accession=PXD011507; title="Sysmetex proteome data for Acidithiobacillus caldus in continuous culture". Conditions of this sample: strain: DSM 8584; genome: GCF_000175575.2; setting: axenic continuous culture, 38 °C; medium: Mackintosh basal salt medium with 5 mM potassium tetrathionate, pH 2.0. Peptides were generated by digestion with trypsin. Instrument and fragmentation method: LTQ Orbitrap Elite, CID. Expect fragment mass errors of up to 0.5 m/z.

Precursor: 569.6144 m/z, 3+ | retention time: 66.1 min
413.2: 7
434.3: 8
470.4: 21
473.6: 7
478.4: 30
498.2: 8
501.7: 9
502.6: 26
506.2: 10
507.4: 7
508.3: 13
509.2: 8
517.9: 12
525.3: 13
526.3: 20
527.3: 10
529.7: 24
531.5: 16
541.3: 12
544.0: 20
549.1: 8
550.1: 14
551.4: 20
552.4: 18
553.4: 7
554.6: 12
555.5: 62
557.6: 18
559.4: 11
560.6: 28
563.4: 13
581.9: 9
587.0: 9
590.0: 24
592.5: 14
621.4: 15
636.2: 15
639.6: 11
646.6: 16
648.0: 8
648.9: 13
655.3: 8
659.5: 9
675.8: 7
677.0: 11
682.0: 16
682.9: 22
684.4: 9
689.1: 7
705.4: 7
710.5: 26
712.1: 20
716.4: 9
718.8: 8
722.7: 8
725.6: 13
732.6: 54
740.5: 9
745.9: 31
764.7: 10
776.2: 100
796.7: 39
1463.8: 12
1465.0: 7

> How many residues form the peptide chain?
Residues: 14.

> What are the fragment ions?
  506.2 y4
  621.4 y5
  413.2 y7^2
  525.3 y9^2
  590.0 y10^2
  646.6 y11^2
  710.5 y12^2
  776.2 y13^2
  517.9 y13^3
  470.4 b8^2
  544.0 b9^2
  682.9 b11^2
  1463.8 b12
  732.6 b12^2
  796.7 b13^2
  531.5 b13^3
  592.5 b10-H2O^2

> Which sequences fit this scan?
{"[Carbamyl]-IMQLESHGFDYVKP": 0.85, "other": 0.15}

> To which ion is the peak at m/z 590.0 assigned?
Peak at m/z 590.0, assigned y10^2: the last 10 residues (ESHGFDYVKP), charge 2+.

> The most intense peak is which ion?
The peak at m/z 776.2 comes from y13^2, that is, the last 13 residues (MQLESHGFDYVKP), charge 2+.

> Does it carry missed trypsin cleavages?
Missed sites: 0.

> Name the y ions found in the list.
y4, y5, y7, y9, y10, y11, y12 and y13.